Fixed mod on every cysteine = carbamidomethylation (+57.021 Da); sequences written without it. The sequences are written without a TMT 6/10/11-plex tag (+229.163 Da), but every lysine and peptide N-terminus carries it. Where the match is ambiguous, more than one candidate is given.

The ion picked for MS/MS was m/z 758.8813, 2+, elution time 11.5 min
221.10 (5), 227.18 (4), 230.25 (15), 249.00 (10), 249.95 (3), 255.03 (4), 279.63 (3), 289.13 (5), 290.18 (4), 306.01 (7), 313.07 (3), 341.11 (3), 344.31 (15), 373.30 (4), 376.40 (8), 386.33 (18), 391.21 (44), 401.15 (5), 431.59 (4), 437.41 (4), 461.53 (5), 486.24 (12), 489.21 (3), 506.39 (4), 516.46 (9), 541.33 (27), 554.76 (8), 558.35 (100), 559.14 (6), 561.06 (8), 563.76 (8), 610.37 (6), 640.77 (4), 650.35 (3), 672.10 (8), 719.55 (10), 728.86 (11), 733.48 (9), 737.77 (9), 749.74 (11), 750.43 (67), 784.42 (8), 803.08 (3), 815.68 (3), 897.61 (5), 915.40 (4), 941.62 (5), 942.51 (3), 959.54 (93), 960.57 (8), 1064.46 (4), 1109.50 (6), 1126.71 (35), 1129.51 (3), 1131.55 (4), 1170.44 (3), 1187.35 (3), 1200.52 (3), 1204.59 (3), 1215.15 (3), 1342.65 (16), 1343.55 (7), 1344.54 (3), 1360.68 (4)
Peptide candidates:
* RGDPELNDTDR (0.99)
Modified residues: only the fixed ones | Molecular formula: C58[13C]4H102N19[15N]O24 | Theoretical neutral mass: 1515.7480 Da | Error: +0.0 ppm | Taxon: Mus musculus | Neutral mass: 1515.748 Da | Stretches of unproven order: G2-D3, P4-E5, N7-D8
Identified fragments: 558.35: b3; 959.54: y8; 391.21: y3; 1126.71: b8; 541.33: b3-NH3; 386.33: b1; 1342.65: b10; 749.74: precursor-H2O++; 733.48: y6; 784.42: b5; 672.10: b10++; 960.57: y8 13C; 1343.55: b10 13C; 1109.50: b8-NH3; 897.61: b6; 290.18: y2; 1131.55: y10; 373.30: y3-H2O; 489.21: y4-NH3

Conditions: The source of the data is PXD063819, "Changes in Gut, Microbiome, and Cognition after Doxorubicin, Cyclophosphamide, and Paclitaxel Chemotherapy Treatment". The material is from Mus musculus. Protein digestion was performed with trypsin. Instrument for these spectra: Orbitrap Eclipse. The fragment scans are low resolution (about ±0.5 m/z).